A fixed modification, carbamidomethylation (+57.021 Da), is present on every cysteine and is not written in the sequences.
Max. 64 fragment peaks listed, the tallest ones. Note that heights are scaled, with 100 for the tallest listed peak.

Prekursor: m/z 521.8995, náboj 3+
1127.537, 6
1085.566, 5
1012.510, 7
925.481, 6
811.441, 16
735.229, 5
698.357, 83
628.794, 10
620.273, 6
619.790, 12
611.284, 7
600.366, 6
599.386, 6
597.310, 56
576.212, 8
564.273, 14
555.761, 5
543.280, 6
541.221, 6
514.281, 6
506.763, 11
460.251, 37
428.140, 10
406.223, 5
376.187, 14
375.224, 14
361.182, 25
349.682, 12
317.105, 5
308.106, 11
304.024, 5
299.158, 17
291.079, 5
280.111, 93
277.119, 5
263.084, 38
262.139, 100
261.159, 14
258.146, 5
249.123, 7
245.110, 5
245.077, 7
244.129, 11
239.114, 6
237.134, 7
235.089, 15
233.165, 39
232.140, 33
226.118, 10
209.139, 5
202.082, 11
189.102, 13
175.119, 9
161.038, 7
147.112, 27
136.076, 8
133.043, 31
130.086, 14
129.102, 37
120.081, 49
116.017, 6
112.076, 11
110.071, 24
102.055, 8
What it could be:
1. CFEDSNITHVEGR (prob. 99%)
Mods: only the fixed ones
Chemical formula: C64H98N20O24S
Calculated mass: 1562.6784 Da
Error: -1.1 ppm
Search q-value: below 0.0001
From protein: Ribosome-binding ATPase YchF (ychF, A0AAI8QGP4)
Protein positions: 107-119
Annotation: y1 175.119, y2 232.140, y3 361.182, y4 460.251, y5 597.310, y5²⁺ 299.158, y6 698.357, y6²⁺ 349.682, y7 811.441, y7²⁺ 406.223, y8 925.481, y9 1012.510, y9²⁺ 506.763, y10 1127.537, y10²⁺ 564.273, y11²⁺ 628.794, b2 308.106, y10-NH3²⁺ 555.761, y11-H2O²⁺ 619.790, a1 133.043, a2 280.111, internal SN 202.082, internal HV-CO 209.139, internal HV 237.134, internal TH 239.114, internal ED 245.077, internal FE-CO 249.123, internal FE 277.119, Imm-E 102.055, Imm-H 110.071, Imm-F 120.081

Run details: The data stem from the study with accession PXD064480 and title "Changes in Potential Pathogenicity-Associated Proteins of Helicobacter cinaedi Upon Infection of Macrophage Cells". Sampled organism(s): Helicobacter cinaedi CCUG 18818 = ATCC BAA-847. Sample details: strain: ATCC BAA-847. Protease for the digest: trypsin. Acquisition was done on Q Exactive HF.